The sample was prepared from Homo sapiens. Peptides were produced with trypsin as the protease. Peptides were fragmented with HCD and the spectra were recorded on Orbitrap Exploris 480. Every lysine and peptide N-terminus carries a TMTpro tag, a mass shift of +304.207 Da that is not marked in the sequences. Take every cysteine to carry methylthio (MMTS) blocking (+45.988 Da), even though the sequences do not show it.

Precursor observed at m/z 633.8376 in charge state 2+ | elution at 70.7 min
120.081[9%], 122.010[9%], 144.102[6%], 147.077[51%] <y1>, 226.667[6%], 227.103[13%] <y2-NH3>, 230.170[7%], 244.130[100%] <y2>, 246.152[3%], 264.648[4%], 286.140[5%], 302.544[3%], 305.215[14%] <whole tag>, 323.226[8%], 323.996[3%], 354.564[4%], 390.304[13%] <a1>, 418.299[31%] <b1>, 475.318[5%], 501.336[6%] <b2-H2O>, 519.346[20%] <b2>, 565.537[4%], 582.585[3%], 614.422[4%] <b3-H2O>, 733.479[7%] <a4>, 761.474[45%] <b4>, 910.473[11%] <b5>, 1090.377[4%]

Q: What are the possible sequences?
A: ITLECLPQ
Chance of being right: 0.99

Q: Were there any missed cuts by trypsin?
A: No missed sites.

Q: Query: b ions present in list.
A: b1, b2, b4 and b5.

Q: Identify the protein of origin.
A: Glucosamine 6-phosphate N-acetyltransferase (GNPNAT1, Q96EK6), residues 153 to 160.